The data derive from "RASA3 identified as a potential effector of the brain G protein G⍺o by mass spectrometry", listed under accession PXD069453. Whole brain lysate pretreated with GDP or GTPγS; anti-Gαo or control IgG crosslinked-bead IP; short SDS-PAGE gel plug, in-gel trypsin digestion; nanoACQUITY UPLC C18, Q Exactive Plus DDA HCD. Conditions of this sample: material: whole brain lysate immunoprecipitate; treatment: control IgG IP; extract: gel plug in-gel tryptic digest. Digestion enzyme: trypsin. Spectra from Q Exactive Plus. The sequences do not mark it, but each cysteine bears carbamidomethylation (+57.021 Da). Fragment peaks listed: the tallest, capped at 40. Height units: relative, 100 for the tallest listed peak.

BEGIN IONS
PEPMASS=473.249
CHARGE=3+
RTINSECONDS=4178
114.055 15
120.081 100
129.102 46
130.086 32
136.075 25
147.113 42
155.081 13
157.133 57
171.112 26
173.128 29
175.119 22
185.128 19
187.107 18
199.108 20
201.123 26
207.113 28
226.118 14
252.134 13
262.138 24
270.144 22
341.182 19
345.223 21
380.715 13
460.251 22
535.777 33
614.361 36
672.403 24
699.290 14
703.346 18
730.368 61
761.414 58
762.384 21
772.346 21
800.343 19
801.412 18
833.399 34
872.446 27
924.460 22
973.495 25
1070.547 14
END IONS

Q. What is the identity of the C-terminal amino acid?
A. Lysine (K).

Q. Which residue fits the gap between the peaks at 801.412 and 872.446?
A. It works out to 71.034, which fits alanine (A) (residue mass 71.037).

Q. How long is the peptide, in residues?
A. It contains 13 residues.

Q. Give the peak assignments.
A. 147.11 is y1 +K, 262.14 is y2 +D, 730.37 is y6, 801.41 is y7 +A, 872.45 is y8 +A, 973.50 is y9 +T, 1070.55 is y10 +P, 535.78 is y10(2+), 201.12 is b2 +IS, 129.10 is y1-H2O, 130.09 is y1-NH3, 173.13 is a2, 252.13 is int PTA-H2O, 270.14 is int PTA, 341.18 is int PTAA, 120.08 is F immonium

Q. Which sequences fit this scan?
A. ISFPTAAPQKDDK, near certain